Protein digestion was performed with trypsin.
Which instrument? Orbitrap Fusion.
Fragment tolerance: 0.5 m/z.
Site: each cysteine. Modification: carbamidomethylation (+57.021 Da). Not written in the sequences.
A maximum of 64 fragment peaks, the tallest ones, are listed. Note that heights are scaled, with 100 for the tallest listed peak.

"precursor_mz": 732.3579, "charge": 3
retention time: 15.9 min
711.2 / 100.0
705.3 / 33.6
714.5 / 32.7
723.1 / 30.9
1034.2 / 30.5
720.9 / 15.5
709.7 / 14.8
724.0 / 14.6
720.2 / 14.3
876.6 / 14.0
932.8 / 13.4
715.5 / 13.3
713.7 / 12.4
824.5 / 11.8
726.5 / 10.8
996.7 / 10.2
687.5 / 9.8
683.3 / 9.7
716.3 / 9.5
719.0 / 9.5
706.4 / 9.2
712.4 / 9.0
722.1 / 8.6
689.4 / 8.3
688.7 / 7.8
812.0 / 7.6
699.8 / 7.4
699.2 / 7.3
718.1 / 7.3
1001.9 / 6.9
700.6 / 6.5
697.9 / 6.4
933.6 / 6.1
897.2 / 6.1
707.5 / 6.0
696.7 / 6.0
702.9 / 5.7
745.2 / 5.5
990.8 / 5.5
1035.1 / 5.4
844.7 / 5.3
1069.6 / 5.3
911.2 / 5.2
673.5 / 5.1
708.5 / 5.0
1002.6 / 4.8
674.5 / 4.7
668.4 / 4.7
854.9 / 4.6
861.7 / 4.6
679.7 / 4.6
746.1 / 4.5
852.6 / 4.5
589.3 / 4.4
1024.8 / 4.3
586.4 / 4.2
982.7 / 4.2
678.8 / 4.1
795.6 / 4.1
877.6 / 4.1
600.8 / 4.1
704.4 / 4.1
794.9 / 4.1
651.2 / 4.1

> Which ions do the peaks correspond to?
687.5 (y7), 824.5 (y8 +H), 982.7 (y10 +SA), 1069.6 (y11 +S), 876.6 (y16++), 1034.2 (y19++ +SDI), 996.7 (b18++), 689.4 (b6-NH3), 726.5 (p-H2O+++)

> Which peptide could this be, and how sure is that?
KSDIYVCM(+15.99)ISSAHNVAAQGK (confidence 99%)

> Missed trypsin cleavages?
Yes, 1; the enzyme did not cut after K1.

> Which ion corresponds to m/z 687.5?
Identity of m/z 687.5: y7 - the last 7 residues (NVAAQGK), charge 1+.

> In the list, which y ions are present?
y7, y8, y10, y11, y16 and y19.

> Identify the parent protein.
Rab GDP dissociation inhibitor (GDI2, A0A9L0TG45), residues 351 to 370.